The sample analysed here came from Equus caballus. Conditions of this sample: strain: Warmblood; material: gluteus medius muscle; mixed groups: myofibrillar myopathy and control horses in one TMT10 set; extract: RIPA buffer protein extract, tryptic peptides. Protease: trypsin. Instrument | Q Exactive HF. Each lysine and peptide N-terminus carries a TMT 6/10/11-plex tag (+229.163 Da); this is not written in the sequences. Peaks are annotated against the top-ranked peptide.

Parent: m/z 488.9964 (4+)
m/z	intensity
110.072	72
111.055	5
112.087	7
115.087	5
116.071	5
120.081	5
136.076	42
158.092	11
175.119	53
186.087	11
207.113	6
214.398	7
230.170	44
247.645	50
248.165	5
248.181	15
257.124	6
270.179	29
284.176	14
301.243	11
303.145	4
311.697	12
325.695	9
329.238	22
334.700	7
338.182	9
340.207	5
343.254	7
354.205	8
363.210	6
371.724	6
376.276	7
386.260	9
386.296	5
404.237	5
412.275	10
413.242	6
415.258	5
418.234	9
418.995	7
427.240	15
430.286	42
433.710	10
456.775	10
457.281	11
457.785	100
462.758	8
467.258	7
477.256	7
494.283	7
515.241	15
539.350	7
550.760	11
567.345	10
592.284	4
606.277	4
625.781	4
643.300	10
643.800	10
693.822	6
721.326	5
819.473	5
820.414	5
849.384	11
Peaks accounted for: 110.072 immonium H, 112.087 immonium R-NH3, 136.076 immonium Y, 158.092 y1-NH3, 175.119 y1, 186.087 GQ internal, 230.170 tag ion, 247.645 y3²⁺, 257.124 GQA internal, 284.176 b3²⁺, 301.243 a1, 325.695 b4-H2O²⁺, 329.238 b1, 334.700 b4²⁺, 354.205 b5-H2O²⁺, 363.210 b5²⁺, 412.275 b2-H2O, 418.234 b6-H2O²⁺, 427.240 b6²⁺, 430.286 b2, 433.710 y7²⁺, 462.758 b7²⁺, 477.256 y3-NH3, 494.283 y3, 515.241 y8²⁺, 539.350 a3, 550.760 y9²⁺, 567.345 b3, 592.284 y4-NH3, 606.277 y10-NH3²⁺, 643.300 y11²⁺, 643.800 y11²⁺+i, 693.822 y12²⁺, 721.326 y5-NH3, 849.384 y7-NH3
Rank 1: VTHTGQAYGAEDYRR (99%)
Modifications: only the fixed ones
Formula: C81[13C]4H130N25[15N]O27
Precursor error: -7.1 ppm
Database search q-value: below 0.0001
Neutral mass: 1951.956 Da